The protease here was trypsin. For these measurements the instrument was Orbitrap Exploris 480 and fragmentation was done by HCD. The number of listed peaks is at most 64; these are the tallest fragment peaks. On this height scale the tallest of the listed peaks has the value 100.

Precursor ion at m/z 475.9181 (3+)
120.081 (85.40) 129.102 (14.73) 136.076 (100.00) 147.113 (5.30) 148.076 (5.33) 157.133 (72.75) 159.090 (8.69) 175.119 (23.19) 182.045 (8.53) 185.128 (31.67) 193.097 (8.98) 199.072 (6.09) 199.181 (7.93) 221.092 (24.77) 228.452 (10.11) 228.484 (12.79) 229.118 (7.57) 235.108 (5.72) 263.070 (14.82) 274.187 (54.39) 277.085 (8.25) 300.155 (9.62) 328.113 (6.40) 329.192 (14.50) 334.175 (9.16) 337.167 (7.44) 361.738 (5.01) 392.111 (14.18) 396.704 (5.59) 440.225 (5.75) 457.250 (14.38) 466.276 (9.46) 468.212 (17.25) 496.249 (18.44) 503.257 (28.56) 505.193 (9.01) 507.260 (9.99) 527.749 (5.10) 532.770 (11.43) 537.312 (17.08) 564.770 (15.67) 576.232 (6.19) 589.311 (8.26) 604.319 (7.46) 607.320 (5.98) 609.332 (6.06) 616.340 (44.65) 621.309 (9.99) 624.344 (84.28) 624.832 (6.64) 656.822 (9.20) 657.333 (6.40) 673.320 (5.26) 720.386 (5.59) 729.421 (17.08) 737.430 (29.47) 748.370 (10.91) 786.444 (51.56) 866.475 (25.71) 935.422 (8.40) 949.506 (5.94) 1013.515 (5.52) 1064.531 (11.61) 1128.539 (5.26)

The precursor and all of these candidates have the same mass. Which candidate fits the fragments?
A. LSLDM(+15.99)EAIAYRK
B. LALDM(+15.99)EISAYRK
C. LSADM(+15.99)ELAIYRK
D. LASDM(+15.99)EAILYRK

Candidate B. Matched fragment ions of the b and y series: 4 for A, 13 for B, 3 for C and 5 for D.

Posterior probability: 0.99
Peak labels:
ion	m/z
y1	147.113
y3	466.276
y4	537.312
y5	624.344
y6	737.430
y7	866.475
y8	1013.515
y8(2+)	507.260
y9	1128.539
y9(2+)	564.770
y10(2+)	621.309
y11(2+)	656.822
b2	185.128
y1-18	129.102
y5-17	607.320
y8-64	949.506
y9-64	1064.531
y9-64(2+)	532.770
y10-64(2+)	589.311
y11-64(2+)	624.832
a2	157.133
internal ALD	300.155
internal DM(+15.99)E	392.111
internal LDM(+15.99)E	505.193
imm(Y)	136.076